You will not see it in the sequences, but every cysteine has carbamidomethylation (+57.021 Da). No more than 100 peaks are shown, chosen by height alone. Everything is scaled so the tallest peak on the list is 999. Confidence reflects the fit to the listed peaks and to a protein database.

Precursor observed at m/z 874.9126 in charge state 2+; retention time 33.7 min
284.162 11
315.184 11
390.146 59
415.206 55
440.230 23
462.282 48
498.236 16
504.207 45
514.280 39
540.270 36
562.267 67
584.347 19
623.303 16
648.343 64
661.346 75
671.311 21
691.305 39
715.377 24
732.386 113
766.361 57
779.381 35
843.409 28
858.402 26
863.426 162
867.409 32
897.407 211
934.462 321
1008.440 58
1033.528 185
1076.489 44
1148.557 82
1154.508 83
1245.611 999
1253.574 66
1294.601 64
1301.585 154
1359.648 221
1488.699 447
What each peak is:
m/z 514.280: y_4
m/z 661.346: y_5 +F
m/z 732.386: y_6 +A
m/z 863.426: y_7 +M
m/z 934.462: y_8 +A
m/z 1033.528: y_9 +V
m/z 1148.557: y_10 +D
m/z 1245.611: y_11 +P
m/z 623.303: y_11^2
m/z 1359.648: y_12 +N
m/z 1488.699: y_13 +E
m/z 504.207: b_4
Candidate: IM(ox)ENPDVAMAFQNPR
Estimated probability: 0.99
Modified residues: oxidation on M2; Molecular formula: C74H117N21O24S2; Theoretical neutral mass: 1747.8022 Da; Precursor neutral mass: 1747.811 Da

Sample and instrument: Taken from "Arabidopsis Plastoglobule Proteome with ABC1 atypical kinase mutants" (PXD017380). Sample: Arabidopsis thaliana. Recorded for this sample: strain: Col-0; time: 2.5 weeks growth; medium: soil, 16 hour photoperiod. The protease used was trypsin. Data were collected on Q Exactive.